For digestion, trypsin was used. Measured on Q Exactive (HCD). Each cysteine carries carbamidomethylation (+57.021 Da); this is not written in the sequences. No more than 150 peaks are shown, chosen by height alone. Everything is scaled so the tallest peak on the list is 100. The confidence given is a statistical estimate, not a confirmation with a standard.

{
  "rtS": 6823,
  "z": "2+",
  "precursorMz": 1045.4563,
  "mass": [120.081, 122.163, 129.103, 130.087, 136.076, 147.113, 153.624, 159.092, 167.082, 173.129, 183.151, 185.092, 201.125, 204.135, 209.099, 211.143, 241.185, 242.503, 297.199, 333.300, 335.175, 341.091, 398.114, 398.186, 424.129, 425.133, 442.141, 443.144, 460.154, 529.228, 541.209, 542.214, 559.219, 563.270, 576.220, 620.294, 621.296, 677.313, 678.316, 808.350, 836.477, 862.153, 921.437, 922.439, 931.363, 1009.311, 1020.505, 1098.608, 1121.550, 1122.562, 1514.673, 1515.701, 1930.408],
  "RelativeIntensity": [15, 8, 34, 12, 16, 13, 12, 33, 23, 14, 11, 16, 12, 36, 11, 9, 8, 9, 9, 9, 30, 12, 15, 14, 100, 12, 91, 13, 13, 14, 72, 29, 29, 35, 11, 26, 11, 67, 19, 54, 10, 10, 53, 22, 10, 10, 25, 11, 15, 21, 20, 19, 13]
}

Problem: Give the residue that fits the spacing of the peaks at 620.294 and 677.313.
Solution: Observed difference: 57.019. Matching residue: glycine (G). Residue mass: 57.021.

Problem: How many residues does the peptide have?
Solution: Length: 20 residues.

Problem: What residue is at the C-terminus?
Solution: Lysine, i.e. K.

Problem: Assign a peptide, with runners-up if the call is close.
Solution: CGGTTVDDYTVIMGGPMMGK
Match probability: 99%

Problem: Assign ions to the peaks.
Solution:
129.103 → y1-H2O
130.087 → y1-NH3
136.076 → imm Y
147.113 → y1
204.135 → y2
335.175 → y3
563.270 → y5
620.294 → y6
621.296 → y6 13C
677.313 → y7
678.316 → y7 13C
808.350 → y8
921.437 → y9
922.439 → y9 13C
1020.505 → y10
1121.550 → y11
1514.673 → y14

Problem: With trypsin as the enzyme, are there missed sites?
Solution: There are none.

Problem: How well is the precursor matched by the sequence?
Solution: The calculated m/z is 1045.4567, so the error is -0.4 ppm.

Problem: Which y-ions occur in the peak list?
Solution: y1, y2, y3, y5, y6, y7, y8, y9, y10, y11 and y14.